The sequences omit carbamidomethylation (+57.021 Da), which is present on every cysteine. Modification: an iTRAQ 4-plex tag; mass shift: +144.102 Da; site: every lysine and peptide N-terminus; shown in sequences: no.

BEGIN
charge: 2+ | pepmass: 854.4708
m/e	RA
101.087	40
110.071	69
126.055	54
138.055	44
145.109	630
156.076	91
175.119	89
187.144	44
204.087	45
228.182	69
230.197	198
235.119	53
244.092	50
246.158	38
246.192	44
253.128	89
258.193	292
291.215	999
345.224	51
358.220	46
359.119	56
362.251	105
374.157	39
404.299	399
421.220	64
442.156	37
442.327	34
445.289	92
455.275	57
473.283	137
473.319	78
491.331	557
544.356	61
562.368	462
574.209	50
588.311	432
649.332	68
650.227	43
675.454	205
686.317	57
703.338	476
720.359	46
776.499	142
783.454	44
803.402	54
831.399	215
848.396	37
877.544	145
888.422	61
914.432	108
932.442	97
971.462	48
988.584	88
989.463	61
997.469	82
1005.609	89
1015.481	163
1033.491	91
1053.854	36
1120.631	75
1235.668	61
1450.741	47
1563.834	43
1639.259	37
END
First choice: LSQDDQTTIASLK
Probability correct: 0.99
PTMs: only the fixed ones
Formula: C67[13C]6H126N18[15N]2O26
Calculated monoisotopic mass: 1706.9294 Da
Matched intensity: 79%
Organism: Mus musculus
Interpreted peaks: y1 at 291.215 | y2 at 404.299 | y3 at 491.331 | y4 at 562.368 | y5 at 675.454 | y6 at 776.499 | y7 at 877.544 | y8 at 1005.609 | y9 at 1120.631 | y10 at 1235.668 | y12 at 1450.741 | b1 at 258.193 | b2 at 345.224 | b3 at 473.283 | b4 at 588.311 | b5 at 703.338 | b6 at 831.399 | b7 at 932.442 | b8 at 1033.491 | y3-H2O at 473.319 | y4-H2O at 544.356 | y8-NH3 at 988.584 | b3-H2O at 455.275 | b5-NH3 at 686.317 | b7-H2O at 914.432 | b8-H2O at 1015.481 | a1 at 230.197 | a3 at 445.289 | a6 at 803.402 | internal QD at 244.092 | internal QDD at 359.119 | intact tag at 145.109

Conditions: Sample from Mus musculus. Protease: trypsin. Acquisition instrument: Q Exactive.